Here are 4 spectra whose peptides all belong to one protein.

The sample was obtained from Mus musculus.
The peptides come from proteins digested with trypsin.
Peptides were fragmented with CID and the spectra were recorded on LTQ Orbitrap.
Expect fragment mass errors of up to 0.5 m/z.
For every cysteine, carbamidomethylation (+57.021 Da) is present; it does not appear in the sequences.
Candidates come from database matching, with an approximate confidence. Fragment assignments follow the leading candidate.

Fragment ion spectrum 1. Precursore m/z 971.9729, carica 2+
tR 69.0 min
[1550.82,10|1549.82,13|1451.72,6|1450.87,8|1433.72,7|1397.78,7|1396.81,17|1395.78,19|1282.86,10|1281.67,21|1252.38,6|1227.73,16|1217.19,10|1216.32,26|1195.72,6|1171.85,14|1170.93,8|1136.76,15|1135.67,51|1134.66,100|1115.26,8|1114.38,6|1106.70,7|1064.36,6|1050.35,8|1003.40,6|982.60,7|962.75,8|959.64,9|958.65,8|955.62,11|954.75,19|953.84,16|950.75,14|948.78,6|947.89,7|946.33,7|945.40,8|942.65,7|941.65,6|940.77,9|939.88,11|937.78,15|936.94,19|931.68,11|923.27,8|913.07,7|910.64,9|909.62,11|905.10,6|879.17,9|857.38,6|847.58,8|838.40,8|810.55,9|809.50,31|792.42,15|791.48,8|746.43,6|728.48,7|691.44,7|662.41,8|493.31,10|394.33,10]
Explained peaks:
mz,ion
394.33,y3
493.31,y4
691.44,y6
838.40,y7
909.62,y8
1134.66,y11
1281.67,y12
1395.78,y13
879.17,y16^2
662.41,b6
809.50,b7
1450.87,b14
1549.82,b15
791.48,b7-H2O
792.42,b7-NH3
945.40,b9-H2O
1433.72,b14-NH3
810.55,b7 M+1
1135.67,y11 M+1
1282.86,y12 M+1
1396.81,y13 M+1
1451.72,b14 M+1
1550.82,b15 M+1
Interpretation: VSM[Oxidation]DVNFPGAAFVVVSCK [0.99]

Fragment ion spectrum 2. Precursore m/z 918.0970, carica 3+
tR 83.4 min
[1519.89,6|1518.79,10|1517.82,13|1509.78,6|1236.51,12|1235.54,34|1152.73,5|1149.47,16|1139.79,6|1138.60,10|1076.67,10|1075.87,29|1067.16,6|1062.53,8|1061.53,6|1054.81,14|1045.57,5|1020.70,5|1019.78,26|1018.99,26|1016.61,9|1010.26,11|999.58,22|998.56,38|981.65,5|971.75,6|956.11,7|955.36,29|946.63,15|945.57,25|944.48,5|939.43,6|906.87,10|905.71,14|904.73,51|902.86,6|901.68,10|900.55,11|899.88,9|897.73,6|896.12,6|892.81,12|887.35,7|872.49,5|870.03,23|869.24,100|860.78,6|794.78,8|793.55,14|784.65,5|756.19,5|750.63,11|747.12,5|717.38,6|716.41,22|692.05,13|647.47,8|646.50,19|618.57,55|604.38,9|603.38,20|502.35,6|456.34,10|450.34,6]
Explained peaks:
mz,ion
450.34,y4
646.50,y6
793.55,y7
1138.60,y10
1235.54,y11
618.57,y11^2
692.05,y12^2
756.19,y13^2
869.24,y15^2
904.73,y16^2
955.36,y17^2
1018.99,y18^2
1075.87,y19^2
1149.47,y20^2
456.34,b4
603.38,b5
716.41,b6
945.57,b8
1016.61,b9
1517.82,b13
747.12,y13-H2O^2
1010.26,y18-H2O^2
998.56,b9-H2O
750.63,b13-H2O^2
971.75,b17-H2O^2
604.38,b5 M+1
647.47,y6 M+1
717.38,b6 M+1
946.63,b8 M+1
1139.79,y10 M+1
1236.51,y11 M+1
1518.79,b13 M+1
Interpretation: [Gln->pyro-Glu]-QICAFLQTAPEQFPSEEFPVSESK [0.99]

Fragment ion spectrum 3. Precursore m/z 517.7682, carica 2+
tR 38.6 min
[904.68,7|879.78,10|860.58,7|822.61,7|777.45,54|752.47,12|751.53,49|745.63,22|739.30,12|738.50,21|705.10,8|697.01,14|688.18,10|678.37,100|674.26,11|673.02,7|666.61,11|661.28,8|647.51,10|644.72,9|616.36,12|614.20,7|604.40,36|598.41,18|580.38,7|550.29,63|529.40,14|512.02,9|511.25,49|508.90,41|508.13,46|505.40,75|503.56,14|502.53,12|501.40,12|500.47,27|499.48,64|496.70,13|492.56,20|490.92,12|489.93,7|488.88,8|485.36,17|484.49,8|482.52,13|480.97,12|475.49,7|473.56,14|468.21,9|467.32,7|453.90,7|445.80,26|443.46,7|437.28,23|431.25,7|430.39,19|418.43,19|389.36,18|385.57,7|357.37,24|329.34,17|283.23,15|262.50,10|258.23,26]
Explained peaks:
mz,ion
437.28,y3
550.29,y4
678.37,y5
777.45,y6
389.36,y6^2
445.80,y7^2
258.23,b3
357.37,b4
485.36,b5
598.41,b6
860.58,b8
661.28,y5-NH3
467.32,b5-H2O
580.38,b6-H2O
329.34,a4
Interpretation: SGLVQLM[Oxidation]DR [0.99]

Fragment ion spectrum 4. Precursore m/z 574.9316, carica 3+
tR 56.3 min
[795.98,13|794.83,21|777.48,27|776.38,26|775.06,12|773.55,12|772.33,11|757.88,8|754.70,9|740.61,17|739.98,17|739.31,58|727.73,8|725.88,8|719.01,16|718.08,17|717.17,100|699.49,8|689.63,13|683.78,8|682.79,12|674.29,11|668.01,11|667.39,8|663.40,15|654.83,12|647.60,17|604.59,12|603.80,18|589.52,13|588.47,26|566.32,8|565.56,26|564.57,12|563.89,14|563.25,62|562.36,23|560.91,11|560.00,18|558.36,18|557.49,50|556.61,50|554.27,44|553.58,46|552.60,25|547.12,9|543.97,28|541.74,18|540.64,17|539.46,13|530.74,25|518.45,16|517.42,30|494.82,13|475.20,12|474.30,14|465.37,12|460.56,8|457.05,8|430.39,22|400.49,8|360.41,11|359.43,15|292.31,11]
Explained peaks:
mz,ion
430.39,y4
517.42,y5
588.47,y6
474.30,y9^2
663.40,b6
776.38,b7
603.80,b11^2
647.60,b12^2
775.06,b15^2
699.49,y7-H2O
359.43,y3 or y7^2
589.52,y6 M+1
Interpretation: GGCCEVITEEASAALR [0.99]

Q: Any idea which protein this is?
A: HECT domain E3 ubiquitin protein ligase 4 (Hectd4, E9Q2E4).